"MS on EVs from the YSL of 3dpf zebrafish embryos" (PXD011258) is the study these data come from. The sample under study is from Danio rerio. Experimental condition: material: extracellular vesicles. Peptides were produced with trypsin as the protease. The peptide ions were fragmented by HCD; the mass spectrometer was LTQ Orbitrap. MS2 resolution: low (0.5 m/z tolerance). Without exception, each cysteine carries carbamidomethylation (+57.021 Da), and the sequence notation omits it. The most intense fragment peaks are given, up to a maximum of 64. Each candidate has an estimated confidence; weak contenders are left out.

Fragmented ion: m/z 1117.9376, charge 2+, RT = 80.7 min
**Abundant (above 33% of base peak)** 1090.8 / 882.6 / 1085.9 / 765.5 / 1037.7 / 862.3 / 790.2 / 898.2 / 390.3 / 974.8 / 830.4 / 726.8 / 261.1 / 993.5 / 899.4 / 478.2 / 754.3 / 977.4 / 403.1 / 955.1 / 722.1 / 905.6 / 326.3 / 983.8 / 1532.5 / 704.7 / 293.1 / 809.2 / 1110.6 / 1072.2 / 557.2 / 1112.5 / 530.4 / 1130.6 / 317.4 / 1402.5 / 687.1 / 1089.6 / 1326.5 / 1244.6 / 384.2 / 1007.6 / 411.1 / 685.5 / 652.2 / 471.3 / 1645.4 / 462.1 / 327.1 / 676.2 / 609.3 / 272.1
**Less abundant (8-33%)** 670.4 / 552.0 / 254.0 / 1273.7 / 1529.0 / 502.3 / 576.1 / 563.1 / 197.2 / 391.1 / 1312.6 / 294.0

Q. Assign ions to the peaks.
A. 478.2 (y4+), 609.3 (y5+ +M), 898.2 (y7+ +CE), 1402.5 (y11+), 1645.4 (y13+ +NE), 261.1 (b2+ +M(+15.99)I), 390.3 (b3+ +E), 993.5 (b8+), 391.1 (b3+ isotope)

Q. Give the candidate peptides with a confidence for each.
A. M(+15.99)IEISNECMNVCEMGMDR (0.99)